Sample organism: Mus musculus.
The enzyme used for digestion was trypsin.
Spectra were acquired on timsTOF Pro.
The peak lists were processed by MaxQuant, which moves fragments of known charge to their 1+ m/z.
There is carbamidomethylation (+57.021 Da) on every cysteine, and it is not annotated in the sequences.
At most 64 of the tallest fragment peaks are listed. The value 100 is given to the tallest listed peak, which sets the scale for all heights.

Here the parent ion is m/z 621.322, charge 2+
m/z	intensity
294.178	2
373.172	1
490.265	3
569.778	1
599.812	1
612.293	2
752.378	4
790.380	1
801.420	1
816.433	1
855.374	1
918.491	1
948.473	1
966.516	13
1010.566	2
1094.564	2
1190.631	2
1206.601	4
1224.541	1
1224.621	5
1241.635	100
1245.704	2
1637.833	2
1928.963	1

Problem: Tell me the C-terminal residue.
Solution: The residue is lysine (K).

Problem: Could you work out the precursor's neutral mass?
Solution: Computed: 1240.629 Da. Method: (m/z − 1.00728) × 2.

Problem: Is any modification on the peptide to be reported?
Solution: Yes, it has hydroxyisobutyrylation on K3.

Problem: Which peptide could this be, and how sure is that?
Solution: FQK[+86.0368]SELEFK (0.90)

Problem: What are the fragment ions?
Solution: 294.178 [y2]; 752.378 [y6]; 966.516 [y7]; 1094.564 [y8]; 490.265 [b3]; 948.473 [b7]; 801.420 [b6-H2O]; 1241.635 [precursor]

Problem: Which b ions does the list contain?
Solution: b3 and b7.